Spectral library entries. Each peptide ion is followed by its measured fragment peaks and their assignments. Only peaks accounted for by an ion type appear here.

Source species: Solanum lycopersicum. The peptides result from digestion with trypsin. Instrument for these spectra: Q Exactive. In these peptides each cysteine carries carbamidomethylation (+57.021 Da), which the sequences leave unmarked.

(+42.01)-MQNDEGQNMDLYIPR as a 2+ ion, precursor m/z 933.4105
136.075;4 (imm(Y))
146.063;8 (a1)
174.058;13 (b1)
175.119;21 (y1)
243.109;7 (internal QN)
255.145;6 (y2-NH3)
272.172;100 (y2)
302.118;11 (b2)
341.109;12 (internal NDE-H2O)
358.134;9 (internal QND)
359.122;4 (internal NDE)
385.256;34 (y3)
487.176;2 (internal QNDE)
531.188;5 (b4)
548.319;17 (y4)
660.233;4 (b5)
661.402;21 (y5)
776.431;11 (y6)
838.380;4 (y14-NH3 2+)
907.478;7 (y7)
1021.517;19 (y8)
1090.395;5 (b9)
1149.581;4 (y9)
1206.596;28 (y10)
1317.628;3 (y11-H2O)
1335.627;12 (y11)
1450.670;7 (y12)
1564.699;7 (y13)
ID confidence: 0.99